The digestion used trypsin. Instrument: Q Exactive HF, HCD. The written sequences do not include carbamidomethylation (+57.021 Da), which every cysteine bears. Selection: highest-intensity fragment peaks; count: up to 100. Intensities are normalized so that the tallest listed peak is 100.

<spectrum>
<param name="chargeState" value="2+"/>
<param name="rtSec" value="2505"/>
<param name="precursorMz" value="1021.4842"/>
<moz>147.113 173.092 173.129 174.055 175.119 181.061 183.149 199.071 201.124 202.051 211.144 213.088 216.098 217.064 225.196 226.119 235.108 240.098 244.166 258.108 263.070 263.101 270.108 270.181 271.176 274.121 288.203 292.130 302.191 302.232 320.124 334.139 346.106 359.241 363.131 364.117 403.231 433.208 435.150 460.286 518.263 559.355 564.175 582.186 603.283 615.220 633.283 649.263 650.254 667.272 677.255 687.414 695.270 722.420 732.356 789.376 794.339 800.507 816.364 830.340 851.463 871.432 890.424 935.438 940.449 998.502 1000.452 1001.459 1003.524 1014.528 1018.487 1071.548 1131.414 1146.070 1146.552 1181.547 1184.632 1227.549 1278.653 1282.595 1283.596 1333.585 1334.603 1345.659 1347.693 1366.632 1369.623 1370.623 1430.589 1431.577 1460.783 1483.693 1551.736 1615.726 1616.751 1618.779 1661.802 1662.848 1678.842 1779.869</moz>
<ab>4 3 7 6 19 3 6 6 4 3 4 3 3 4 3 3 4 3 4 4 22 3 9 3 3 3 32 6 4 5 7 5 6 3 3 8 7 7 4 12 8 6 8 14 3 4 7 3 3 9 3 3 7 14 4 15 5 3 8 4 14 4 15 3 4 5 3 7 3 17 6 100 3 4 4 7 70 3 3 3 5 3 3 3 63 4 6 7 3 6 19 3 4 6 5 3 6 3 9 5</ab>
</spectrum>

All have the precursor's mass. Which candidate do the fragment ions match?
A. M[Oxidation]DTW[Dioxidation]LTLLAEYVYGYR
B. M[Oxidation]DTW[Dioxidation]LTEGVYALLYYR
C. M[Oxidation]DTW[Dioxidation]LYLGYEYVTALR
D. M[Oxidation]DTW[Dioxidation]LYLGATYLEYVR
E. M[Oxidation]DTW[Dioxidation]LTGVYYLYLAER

Option C: M[Oxidation]DTW[Dioxidation]LYLGYEYVTALR. The b and y ion matches total 9 for A, 9 for B, 17 for C, 12 for D and 9 for E.

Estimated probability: 0.90
Fragment annotation:
ion	m/z
y9	1071.548
y10	1184.632
y11	1347.693
y2	288.203
b2	263.070
y12	1460.783
y1	175.119
y8	1014.528
y7	851.463
b4	582.186
y6	722.420
y4	460.286
y13	1678.842
a5	667.272
b4-H2O	564.175
b3	364.117
int(TW[Dioxidation])	320.124
int(VT-CO)	173.129
int(TW[Dioxidation]L)	433.208
b5	695.270
b2-CH4SO	199.071
y5	559.355
int(TW[Dioxidation]-CO)	292.130
b3-H2O	346.106
b6-CH4SO	794.339
int(DTW[Dioxidation])	435.150
int(VT)	201.124
y2-NH3	271.176
y3	359.241
int(TA)	173.092
b5-H2O	677.255